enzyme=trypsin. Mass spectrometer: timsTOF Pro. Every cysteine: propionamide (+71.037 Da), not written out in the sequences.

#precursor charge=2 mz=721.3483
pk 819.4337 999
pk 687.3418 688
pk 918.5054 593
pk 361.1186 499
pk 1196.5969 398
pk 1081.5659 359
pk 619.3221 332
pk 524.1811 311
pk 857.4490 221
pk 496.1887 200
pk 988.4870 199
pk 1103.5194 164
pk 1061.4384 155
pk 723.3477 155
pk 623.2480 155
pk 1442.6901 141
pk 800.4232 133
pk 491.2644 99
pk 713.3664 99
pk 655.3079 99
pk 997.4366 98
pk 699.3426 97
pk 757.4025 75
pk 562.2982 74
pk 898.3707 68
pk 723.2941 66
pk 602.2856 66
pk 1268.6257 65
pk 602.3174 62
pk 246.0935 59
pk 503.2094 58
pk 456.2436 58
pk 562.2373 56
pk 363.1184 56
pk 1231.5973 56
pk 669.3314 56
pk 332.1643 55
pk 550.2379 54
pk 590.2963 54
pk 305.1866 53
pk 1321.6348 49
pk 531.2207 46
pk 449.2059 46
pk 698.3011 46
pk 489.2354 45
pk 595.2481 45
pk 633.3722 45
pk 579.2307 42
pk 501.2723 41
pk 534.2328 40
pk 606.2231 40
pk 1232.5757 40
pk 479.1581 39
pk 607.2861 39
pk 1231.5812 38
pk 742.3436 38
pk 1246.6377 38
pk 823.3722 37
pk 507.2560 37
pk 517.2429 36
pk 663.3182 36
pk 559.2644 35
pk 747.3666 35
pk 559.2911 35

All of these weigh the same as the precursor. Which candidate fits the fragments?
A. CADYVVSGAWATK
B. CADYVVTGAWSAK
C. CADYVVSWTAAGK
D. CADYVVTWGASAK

(B)
The matched b and y ions number 8 for A, 13 for B, 8 for C and 11 for D.

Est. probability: 0.99
Explained peaks: 305.19 y3 | 491.26 y4 | 562.30 y5 | 619.32 y6 | 819.43 y8 | 918.51 y9 | 1081.57 y10 | 1196.60 y11 | 246.09 b2 | 361.12 b3 | 524.18 b4 | 623.25 b5 | 823.37 b7 | 602.29 y6-NH3 | 590.30 y11-NH3^2+ | 496.19 a4 | 449.21 ADYV internal